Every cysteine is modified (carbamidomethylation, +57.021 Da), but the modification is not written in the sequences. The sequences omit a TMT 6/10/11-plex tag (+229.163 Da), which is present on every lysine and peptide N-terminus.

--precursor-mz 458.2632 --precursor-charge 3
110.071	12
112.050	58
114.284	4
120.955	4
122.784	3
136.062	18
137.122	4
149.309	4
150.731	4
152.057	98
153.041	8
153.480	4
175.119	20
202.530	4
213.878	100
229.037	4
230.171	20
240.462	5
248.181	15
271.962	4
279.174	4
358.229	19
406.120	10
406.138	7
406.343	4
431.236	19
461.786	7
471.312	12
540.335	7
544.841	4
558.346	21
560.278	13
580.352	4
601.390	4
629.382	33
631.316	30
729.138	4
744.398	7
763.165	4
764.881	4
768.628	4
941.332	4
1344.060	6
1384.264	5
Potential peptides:
1. QLSALAEQQR, probability 99%
PTMs: only the fixed ones; Calculated mass: 1371.7673 Da; Share of listed intensity explained: 33%; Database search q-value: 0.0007; Measured neutral mass: 1371.768 Da; Order taken from the database: none
Annotated peaks:
ion	m/z
b4	629.382
y5	631.316
b3	558.346
y1	175.119
whole tag	230.171
b1	358.229
y3	431.236
y4	560.278
b2	471.312
y6	744.398
b3-H2O	540.335
a4	601.390

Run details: Taxonomy: Homo sapiens. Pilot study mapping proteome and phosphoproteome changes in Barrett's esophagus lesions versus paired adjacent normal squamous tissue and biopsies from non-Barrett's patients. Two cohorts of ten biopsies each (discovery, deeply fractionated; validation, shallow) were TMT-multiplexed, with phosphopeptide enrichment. Experimental condition: material: esophageal biopsy; multiplexed: Barrett's esophagus, paired adjacent normal and non-Barrett's control biopsies. Digested with trypsin. Mass spectrometer used: Q Exactive HF-X. Peaks come from MaxQuant's processed lists, in which most multiply charged fragments are given as 1+.